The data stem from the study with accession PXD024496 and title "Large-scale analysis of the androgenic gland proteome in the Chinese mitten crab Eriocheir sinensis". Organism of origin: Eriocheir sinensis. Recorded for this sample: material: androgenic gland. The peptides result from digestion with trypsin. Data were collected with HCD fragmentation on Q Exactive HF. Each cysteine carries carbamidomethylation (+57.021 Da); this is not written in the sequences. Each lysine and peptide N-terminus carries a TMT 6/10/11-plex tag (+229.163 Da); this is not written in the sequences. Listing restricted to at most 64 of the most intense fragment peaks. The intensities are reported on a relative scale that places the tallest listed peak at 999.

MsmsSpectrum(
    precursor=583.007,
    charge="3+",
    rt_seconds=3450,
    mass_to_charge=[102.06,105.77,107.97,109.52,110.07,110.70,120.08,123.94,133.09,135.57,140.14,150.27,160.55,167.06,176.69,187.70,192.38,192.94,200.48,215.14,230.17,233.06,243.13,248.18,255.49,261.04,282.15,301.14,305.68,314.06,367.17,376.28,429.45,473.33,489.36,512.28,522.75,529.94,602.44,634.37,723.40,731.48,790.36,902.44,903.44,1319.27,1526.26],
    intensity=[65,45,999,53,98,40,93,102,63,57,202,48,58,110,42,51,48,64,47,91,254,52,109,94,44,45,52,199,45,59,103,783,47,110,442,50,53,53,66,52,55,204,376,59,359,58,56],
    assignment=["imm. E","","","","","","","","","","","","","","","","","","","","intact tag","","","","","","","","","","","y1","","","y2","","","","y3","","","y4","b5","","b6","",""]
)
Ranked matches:
#1 EMQDGILELIK: 99%
Chemical formula: C72[13C]8H137N15[15N]2O23S | Calculated monoisotopic mass: 1746.0003 Da | From protein: Arginine kinase (Q9NH48) | Location: 341-351 | Neutral mass: 1745.999 Da | Order taken from the database: E1-G5